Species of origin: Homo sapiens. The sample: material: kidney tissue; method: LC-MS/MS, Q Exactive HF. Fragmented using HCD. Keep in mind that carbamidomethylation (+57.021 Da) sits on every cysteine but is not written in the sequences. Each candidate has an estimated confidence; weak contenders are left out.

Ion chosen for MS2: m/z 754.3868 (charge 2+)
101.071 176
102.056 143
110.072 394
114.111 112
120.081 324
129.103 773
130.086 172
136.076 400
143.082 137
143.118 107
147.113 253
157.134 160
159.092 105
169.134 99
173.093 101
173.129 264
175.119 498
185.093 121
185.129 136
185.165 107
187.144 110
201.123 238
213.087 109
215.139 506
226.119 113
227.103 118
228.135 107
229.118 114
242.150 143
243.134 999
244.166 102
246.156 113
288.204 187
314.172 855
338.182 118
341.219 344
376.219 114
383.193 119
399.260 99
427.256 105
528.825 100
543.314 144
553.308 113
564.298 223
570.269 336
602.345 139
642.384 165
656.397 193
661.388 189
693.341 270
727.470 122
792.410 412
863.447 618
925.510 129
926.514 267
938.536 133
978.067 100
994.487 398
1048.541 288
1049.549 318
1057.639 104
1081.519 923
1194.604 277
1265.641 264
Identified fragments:
243.134 b(2)
1081.519 y(11)
314.172 b(3)
129.103 y(1)-H2O
863.447 y(9)
215.139 a(2)
792.410 y(8)
994.487 y(10)
1194.604 y(12)
693.341 y(7)
1265.641 y(13)
147.113 y(1)
201.123 y(2)-NH3
564.298 y(6)
130.086 y(1)-NH3
157.134 internal AL-CO
102.056 Imm-E
185.129 internal AL
376.219 y(4)
229.118 internal VE
427.256 b(4)
173.093 internal TA
399.260 a(4)
Matches:
- LEALSMAVESTGTAK (99%)
Precursor mass error: -0.6 ppm
Intensity explained: 53%
Organism: Homo sapiens
Order not shown by the fragments: L1-E2, S10-T11, G12-A14